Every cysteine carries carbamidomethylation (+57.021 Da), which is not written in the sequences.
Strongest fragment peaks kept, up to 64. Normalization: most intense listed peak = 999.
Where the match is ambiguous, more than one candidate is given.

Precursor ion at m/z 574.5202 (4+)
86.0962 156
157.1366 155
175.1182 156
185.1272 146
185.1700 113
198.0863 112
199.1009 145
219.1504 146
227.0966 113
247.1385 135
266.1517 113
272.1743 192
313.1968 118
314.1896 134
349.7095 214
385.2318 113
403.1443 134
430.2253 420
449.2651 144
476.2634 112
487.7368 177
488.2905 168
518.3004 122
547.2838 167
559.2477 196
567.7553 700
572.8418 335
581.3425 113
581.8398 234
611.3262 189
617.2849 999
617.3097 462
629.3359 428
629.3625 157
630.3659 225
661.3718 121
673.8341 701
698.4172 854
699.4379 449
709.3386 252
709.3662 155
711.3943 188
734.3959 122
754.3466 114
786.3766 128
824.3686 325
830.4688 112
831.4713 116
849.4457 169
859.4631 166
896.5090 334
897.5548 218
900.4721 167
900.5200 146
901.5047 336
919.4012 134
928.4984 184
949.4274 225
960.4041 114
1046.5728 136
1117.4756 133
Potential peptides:
* ALQYACGNALVCDNVEDARR (confidence 0.90)
Elemental formula: C93H151N31O33S2
Calculated monoisotopic mass: 2294.0532 Da
Mass error: -0.7 ppm
Matched intensity: 36%
Cleavages seen: 9 of 19
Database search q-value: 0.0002
Precursor neutral mass: 2294.052 Da
Order not fixed by the main ion series: A1-L2, Q3-A5, C6-N8, N14-R19
Ions assigned:
86.0962 156 imm L/I
157.1366 155 a_2
175.1182 156 y_1
185.1272 146 b_2
185.1700 113 unknown
198.0863 112 unknown
199.1009 145 unknown
219.1504 146 unknown
227.0966 113 unknown
247.1385 135 unknown
266.1517 113 unknown
272.1743 192 unknown
313.1968 118 unknown
314.1896 134 y_2-NH3
349.7095 214 unknown
385.2318 113 y_3-NH3
403.1443 134 unknown
430.2253 420 y_7²⁺
449.2651 144 unknown
476.2634 112 unknown
487.7368 177 y_8²⁺
488.2905 168 unknown
518.3004 122 unknown
547.2838 167 b_5
559.2477 196 y_9-NH3²⁺
567.7553 700 y_9²⁺
572.8418 335 unknown
581.3425 113 unknown
581.8398 234 unknown
611.3262 189 unknown
617.2849 999 y_10²⁺
617.3097 462 unknown
629.3359 428 unknown
629.3625 157 unknown
630.3659 225 unknown
661.3718 121 unknown
673.8341 701 y_11²⁺
698.4172 854 unknown
699.4379 449 unknown
709.3386 252 y_12²⁺
709.3662 155 unknown
711.3943 188 unknown
734.3959 122 unknown
754.3466 114 unknown
786.3766 128 y_14-NH3²⁺
824.3686 325 unknown
830.4688 112 unknown
831.4713 116 unknown
849.4457 169 unknown
859.4631 166 unknown
896.5090 334 unknown
897.5548 218 unknown
900.4721 167 unknown
900.5200 146 unknown
901.5047 336 unknown
919.4012 134 unknown
928.4984 184 unknown
949.4274 225 b_9
960.4041 114 unknown
1046.5728 136 unknown
1117.4756 133 y_9-NH3

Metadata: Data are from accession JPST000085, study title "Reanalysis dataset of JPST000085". Sample: Homo sapiens. The sample: strain: 585A1 induced pluripotent stem cell line; material: cells. The proteins were cleaved with trypsin. Tandem mass spectra were obtained on TripleTOF 5600.